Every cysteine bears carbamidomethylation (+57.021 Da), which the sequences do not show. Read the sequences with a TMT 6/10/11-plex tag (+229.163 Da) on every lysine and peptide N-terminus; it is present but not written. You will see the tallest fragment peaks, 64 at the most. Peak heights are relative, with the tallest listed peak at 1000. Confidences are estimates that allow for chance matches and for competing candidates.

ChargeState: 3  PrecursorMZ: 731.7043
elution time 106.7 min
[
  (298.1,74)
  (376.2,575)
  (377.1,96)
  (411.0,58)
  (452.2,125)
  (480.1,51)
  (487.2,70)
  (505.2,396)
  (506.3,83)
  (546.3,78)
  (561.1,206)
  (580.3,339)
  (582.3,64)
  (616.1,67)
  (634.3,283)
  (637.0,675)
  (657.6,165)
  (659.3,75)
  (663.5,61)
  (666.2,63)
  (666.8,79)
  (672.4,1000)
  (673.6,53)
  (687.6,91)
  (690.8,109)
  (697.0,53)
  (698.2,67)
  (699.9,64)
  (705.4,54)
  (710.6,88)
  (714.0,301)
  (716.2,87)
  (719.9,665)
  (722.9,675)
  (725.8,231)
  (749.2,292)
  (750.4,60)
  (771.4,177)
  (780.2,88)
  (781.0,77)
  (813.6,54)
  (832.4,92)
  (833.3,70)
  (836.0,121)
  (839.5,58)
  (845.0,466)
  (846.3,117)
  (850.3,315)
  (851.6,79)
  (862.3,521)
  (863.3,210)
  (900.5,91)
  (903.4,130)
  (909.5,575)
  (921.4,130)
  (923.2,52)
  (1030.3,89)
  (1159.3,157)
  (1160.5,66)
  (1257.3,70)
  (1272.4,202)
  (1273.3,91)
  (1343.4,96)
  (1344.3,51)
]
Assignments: 672.4 b11^2 | 637.0 b10^2 | 722.9 b12^2 | 376.2 y1 | 909.5 b15^2 | 862.3 b6 | 845.0 b14^2 | 505.2 y2 | 580.3 b9^2 | 850.3 y5 | 714.0 b12-H2O^2 | 749.2 y4 | 634.3 y3 | 725.8 parent-H2O^3 | 863.3 b6 M+1 | 561.1 b3 | 771.4 b13-H2O^2 | 1159.3 b9 | 903.4 y6-H2O | 921.4 y6 | 836.0 b14-H2O^2 | 377.1 y1 M+1 | 1343.4 b11 | 832.4 y5-H2O | 900.5 b15-H2O^2 | 1030.3 b8 | 780.2 b13^2 | 506.3 y2 M+1 | 487.2 y2-H2O | 1160.5 b9 M+1 | 582.3 y8^2 | 666.2 y10^2 | 750.4 y4 M+1 | 1344.3 b11 M+1
Best match: DSEGPFPAEIATDEEK - firm
Elemental formula: C90[13C]8H151N19[15N]2O35; Monoisotopic mass: 2192.0891 Da; Precursor error: +0.9 ppm; Explained intensity: 74%; Bonds covered: 10 of 15; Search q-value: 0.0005; Source protein: Paralemmin-3 (Palm3, A2TJV2); Protein positions: 450-465; Organism: Mus musculus; Stretches of unproven order: D1-E3, G4-F6, P7-A8

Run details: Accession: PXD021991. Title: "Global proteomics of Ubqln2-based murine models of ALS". Species listed for the study: Homo sapiens and Mus musculus. Sample details: material: hippocampus; tmt channels: Ubqln2 knockout and wild type littermates mixed; method: TMT10-plex SPS-MS3, Orbitrap Fusion; fraction: 4. Protein digestion was performed with trypsin. Fragmentation: CID. MS2 resolution: low (0.5 m/z tolerance).